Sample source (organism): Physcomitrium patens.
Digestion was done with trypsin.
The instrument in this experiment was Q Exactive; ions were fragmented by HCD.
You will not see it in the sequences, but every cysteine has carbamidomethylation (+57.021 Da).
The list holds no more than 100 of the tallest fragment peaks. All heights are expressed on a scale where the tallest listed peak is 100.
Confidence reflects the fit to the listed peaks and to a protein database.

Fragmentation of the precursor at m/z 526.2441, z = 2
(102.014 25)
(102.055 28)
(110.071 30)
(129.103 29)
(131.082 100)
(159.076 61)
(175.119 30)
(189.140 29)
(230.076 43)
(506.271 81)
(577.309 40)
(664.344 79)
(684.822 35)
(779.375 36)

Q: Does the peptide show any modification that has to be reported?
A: None to report.

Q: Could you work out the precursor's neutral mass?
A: M = (m/z − 1.00728) × 2 = 1050.474 Da.

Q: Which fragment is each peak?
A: a2 at 131.082, b2 at 159.076, y1 at 175.119, internal ND at 230.076, y4 at 506.271, y5 at 577.309, y6 at 664.344, y7 at 779.375

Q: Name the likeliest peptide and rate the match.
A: SANDSAPYAR
Probability correct: 99%

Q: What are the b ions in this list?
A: b2.